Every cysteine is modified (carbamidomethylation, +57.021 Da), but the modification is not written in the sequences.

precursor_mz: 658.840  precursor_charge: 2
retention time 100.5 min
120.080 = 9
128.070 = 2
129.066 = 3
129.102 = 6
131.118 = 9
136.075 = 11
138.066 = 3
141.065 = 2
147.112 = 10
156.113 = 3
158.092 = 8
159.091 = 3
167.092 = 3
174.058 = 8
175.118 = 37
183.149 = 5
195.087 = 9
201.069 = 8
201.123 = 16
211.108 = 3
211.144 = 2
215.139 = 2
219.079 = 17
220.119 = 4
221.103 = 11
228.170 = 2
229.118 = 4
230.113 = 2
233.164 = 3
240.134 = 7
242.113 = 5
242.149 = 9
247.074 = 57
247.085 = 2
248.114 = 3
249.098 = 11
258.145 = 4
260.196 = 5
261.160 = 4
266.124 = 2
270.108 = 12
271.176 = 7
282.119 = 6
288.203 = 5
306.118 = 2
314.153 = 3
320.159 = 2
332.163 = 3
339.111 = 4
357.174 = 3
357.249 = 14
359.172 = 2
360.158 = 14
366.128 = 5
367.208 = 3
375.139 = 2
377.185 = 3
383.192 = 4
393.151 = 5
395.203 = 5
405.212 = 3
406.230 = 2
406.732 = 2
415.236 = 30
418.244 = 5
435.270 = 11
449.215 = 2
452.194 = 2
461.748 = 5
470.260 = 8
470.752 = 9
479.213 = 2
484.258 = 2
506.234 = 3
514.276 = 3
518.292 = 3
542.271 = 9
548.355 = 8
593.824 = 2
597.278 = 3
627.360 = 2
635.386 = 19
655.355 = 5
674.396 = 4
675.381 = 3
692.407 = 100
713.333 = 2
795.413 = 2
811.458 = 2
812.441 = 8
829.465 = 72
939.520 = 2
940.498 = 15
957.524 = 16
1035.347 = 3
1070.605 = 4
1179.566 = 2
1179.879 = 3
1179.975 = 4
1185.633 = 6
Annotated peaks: y8 at 829.47; b2 at 247.07; y1 at 175.12; y8++ at 415.24; a2 at 219.08; y10 at 957.52; y10-NH3 at 940.50; b3 at 360.16; y10-NH3++ at 470.75; internal LGA at 242.15; y10-H2O++ at 470.26; y1-NH3 at 158.09; y8-NH3 at 812.44; y11 at 1070.61; a3 at 332.16; y6 at 675.38; y8-H2O++ at 406.23; y8-H2O at 811.46; y10-H2O at 939.52
Candidate: (ac)-M(ox)GLGAGPGQTLTR
Confidence in the match: very low, 35%
Other contenders: DMLQWDPKKR (very low, 5%)
Measured neutral mass: 1315.665 Da

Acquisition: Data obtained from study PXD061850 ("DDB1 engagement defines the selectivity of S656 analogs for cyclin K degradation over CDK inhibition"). The biological source of the sample is Homo sapiens. Digestion protease: trypsin. Spectra from Q Exactive HF, fragmentation method HCD.